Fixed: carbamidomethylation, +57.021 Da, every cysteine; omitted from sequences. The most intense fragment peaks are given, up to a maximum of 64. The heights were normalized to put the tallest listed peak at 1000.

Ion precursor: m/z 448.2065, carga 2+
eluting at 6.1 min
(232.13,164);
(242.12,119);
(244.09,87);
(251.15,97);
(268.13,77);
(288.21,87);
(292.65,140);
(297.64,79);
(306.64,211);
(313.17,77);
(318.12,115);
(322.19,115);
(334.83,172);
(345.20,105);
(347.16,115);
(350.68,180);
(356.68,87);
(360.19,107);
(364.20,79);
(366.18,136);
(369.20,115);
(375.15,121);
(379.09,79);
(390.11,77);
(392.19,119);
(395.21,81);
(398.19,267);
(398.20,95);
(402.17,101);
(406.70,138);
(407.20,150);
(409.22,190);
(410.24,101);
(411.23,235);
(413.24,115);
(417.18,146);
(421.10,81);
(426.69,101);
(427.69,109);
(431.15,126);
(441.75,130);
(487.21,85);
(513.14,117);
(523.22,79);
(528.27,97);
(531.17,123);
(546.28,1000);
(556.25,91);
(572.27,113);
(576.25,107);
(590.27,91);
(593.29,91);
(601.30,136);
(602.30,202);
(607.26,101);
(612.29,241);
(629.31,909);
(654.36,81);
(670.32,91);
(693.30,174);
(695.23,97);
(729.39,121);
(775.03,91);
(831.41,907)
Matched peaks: 347.16 [y5 2+] | 392.19 [y3-NH3] | 409.22 [y3] | 546.28 [y4] | 629.31 [y5-CH4SO] | 693.30 [y5]
Putative IDs:
  TTM[Oxidation]HAYR	very likely
Modified residues: oxidation on M3; Elemental formula: C37H58N12O12S; Calculated monoisotopic mass: 894.4018 Da; Mass error: -3.7 ppm; Share of listed intensity explained: 25%; Backbone bonds with an ion: 3 of 6; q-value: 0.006; From protein: Aspartate--tRNA(Asp/Asn) ligase (aspS, A0A0H3C7V8); Position in protein: 2-8

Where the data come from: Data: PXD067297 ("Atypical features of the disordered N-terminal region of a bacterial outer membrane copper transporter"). Material from Caulobacter vibrioides NA1000 was analysed. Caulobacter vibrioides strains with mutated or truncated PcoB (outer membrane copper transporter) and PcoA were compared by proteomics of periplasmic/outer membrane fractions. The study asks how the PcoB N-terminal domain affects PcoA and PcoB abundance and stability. The sample: strain: NA1000; medium: PYE. The protease used was trypsin. Run on timsTOF Pro.